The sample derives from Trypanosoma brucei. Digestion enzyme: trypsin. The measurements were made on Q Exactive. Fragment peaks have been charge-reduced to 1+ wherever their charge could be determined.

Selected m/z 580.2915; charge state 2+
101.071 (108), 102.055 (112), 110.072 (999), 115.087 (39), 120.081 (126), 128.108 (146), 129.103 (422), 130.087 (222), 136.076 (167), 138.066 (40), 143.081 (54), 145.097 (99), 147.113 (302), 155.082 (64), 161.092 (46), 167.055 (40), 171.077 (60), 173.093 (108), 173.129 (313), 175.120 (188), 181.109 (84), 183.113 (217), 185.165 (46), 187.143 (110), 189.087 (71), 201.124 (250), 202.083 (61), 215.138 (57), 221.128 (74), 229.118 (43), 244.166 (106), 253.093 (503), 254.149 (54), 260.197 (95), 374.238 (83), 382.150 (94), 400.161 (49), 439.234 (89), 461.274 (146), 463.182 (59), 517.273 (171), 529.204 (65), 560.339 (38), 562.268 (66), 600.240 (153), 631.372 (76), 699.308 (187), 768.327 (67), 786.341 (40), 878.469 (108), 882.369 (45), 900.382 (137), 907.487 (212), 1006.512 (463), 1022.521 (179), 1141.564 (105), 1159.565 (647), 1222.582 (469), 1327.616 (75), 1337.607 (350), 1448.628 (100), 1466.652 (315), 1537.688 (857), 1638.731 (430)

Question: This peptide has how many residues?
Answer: Number of residues: 10.

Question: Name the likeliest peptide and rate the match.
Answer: {"HDFEAVSNLK": "confident, 99%"}

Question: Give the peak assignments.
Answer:
110.072	imm H
1159.565	parent
253.093	b2
129.103	y1-H2O
147.113	y1
130.087	y1-NH3
907.487	y8
699.308	b6
1022.521	y9
600.240	b5
461.274	y4
900.382	b8
120.081	imm F
102.055	imm E
260.197	y2
382.150	b3-H2O
374.238	y3
631.372	y6
768.327	b7-H2O
529.204	b4
463.182	DFEA internal
400.161	b3
882.369	b8-H2O
786.341	b7
560.339	y5